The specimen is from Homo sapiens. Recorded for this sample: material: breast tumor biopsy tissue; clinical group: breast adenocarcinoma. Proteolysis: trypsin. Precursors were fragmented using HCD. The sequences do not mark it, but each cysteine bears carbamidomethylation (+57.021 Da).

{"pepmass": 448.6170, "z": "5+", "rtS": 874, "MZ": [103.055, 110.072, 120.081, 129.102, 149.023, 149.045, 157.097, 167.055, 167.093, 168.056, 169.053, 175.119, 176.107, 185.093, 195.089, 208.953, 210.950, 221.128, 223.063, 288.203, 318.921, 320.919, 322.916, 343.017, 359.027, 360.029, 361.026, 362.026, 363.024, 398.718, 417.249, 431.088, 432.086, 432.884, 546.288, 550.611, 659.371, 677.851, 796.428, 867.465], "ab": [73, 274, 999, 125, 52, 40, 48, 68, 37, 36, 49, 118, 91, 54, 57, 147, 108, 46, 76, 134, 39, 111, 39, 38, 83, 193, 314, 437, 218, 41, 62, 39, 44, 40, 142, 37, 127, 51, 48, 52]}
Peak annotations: Imm-F at 120.08, Imm-H at 110.07, y4 at 546.29, y2 at 288.20, y5 at 659.37, y1 at 175.12, y3 at 417.25, internal GH at 195.09, y7 at 867.47, y11++ at 677.85, y6 at 796.43, a2 at 221.13, y6++ at 398.72, internal GH-CO at 167.09, y14+++ at 550.61
Sequences that fit:
#1 FTM(ox)GHSAHEETKAHIEELR | 99%
Molecular formula: C95H147N29O32S
Theoretical neutral mass: 2238.0488 Da
Precursor mass error: -0.1 ppm
Bonds covered: 9 of 18
Protein: Spectrin alpha chain, erythrocytic 1 (SPTA1, P02549)
Organism: Homo sapiens
Precursor neutral mass: 2238.049 Da
Order taken from the database: F1-H5, S6-H8, E9-K12